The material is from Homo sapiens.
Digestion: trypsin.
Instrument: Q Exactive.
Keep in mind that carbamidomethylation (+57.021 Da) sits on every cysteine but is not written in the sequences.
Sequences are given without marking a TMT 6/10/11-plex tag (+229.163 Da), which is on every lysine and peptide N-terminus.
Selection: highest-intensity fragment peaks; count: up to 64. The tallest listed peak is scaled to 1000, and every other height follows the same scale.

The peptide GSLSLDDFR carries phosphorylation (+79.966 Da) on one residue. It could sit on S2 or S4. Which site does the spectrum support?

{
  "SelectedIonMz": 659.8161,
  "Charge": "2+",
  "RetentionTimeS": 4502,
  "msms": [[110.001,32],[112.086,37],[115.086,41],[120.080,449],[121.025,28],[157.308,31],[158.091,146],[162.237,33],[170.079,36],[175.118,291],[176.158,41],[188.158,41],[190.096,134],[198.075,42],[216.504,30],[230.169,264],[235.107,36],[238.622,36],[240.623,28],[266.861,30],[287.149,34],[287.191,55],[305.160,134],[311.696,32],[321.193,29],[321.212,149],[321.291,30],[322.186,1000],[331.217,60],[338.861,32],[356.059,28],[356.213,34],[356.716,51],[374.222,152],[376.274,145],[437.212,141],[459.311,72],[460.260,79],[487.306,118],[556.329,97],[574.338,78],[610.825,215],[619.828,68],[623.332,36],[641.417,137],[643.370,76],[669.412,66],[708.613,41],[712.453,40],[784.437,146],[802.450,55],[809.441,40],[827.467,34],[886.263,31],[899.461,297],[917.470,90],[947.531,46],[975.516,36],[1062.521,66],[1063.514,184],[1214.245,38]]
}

S4 is the modified position, so the peptide reads GSLS[Phospho]LDDFR. Evidence: b2 at 374.222 and b3 at 487.306. Fits S4. Does not fit S2.

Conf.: 0.99
Interpreted peaks:
112.086 imm(R-17)
120.080 imm(F)
158.091 y1-17
175.118 y1
230.169 whole tag
287.191 b1
305.160 y2-17
322.186 y2
356.213 b2-18
374.222 b2
437.212 y3
459.311 a3
487.306 b3
556.329 b4-98
610.825 parent-98^2
669.412 b5-98
784.437 b6-98
899.461 b7-98